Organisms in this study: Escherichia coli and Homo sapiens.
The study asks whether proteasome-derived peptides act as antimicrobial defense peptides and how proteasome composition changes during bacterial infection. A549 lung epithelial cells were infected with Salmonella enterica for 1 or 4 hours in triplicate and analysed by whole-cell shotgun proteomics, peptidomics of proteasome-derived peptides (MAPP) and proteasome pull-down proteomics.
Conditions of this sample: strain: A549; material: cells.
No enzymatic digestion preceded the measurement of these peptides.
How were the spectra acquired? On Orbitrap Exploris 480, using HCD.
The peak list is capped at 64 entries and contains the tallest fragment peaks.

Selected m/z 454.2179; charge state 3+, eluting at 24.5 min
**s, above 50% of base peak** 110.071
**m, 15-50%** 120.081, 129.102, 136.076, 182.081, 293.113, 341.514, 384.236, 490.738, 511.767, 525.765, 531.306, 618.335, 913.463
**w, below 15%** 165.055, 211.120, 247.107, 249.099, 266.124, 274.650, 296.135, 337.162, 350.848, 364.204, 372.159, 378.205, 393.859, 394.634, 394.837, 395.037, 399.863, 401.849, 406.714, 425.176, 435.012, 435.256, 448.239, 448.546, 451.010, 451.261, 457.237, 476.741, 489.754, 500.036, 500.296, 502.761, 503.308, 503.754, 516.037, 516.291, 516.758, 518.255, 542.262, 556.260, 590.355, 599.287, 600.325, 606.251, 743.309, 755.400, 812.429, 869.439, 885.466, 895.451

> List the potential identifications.
RLNFSHGTHEY
Chance of being right: 0.99
Not ruled out: none

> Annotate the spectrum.
imm. H (110.071) | imm. F (120.081) | imm. Y (136.076) | y(1) (182.081) | y(2)-H2O (293.113) | internal HGT (296.135) | y(6)²⁺ (372.159) | b(6)²⁺ (378.205) | b(3) (384.236) | b(7)²⁺ (406.714) | internal GTHE (425.176) | p-NH3³⁺ (448.546) | b(8)²⁺ (457.237) | a(4) (503.308) | b(9)-H2O²⁺ (516.758) | b(9)²⁺ (525.765) | b(4) (531.306) | b(5)-H2O (600.325) | y(5) (606.251) | b(5) (618.335) | y(6) (743.309) | b(6) (755.400) | a(8) (885.466) | b(8)-H2O (895.451) | b(8) (913.463)